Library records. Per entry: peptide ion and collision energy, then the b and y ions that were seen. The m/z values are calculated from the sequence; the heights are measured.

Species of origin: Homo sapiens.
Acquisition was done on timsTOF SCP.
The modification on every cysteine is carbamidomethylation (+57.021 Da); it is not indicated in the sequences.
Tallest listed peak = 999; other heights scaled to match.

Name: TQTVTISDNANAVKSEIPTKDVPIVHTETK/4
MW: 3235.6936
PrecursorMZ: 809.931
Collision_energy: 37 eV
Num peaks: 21
230.114 666 b2
248.160 547 y2
331.161 769 b3
414.235 698 y7++
430.230 999 b4
462.761 317 y8++
478.251 278 y4
531.277 563 b5
569.809 587 y10++
615.310 365 y5
633.856 357 y11++
644.361 516 b6
684.380 539 y12++
714.378 523 y6
732.906 436 y13++
789.448 111 y14++
846.420 579 b8
924.515 262 y8
961.533 349 y17++
1023.583 87 y9
1216.580 79 b12

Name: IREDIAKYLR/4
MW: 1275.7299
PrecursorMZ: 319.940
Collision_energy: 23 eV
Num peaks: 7
270.192 111 b2
288.203 715 y2
382.245 999 y6++
451.266 259 y3
514.262 579 b4
579.361 592 y4
650.398 592 y5

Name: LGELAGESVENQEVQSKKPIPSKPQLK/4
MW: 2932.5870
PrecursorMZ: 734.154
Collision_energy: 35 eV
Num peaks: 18
260.197 580 y2
300.155 616 b3
388.255 89 y3
413.239 865 b4
484.277 518 b5
485.308 580 y4
541.298 446 b6
568.364 392 y10++
613.403 339 y5
675.927 580 y12++
700.435 455 y6
739.956 446 y13++
757.373 285 b8
789.490 375 y14++
797.488 999 y7
854.012 312 y15++
1007.625 375 y9
1039.584 624 y18++